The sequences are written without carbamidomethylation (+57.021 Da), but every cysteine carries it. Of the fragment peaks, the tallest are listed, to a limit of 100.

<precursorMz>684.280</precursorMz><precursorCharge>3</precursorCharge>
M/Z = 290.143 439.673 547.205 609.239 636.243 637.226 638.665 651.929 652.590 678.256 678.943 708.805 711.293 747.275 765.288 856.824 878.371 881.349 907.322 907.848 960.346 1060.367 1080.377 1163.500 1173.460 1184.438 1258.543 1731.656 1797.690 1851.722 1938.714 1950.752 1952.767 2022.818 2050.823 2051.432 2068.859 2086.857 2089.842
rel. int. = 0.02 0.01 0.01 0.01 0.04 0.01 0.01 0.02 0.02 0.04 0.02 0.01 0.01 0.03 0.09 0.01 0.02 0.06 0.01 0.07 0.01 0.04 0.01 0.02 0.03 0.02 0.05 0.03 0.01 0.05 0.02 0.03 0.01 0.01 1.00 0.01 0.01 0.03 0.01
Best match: DEAEAHIDYEDNFPDDR
Posterior probability: 60%
Observed mass: 2049.818 Da
Identified fragments: y2 (290.143), y7 (878.371), b8 (881.349), b10 (1173.460), p (2050.823)

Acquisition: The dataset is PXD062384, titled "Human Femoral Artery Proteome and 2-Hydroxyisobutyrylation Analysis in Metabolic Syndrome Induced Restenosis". Species: Homo sapiens. Protease: trypsin. Analysis was carried out on timsTOF Pro. Where isotope peaks gave a fragment's charge, it was converted to its singly charged m/z.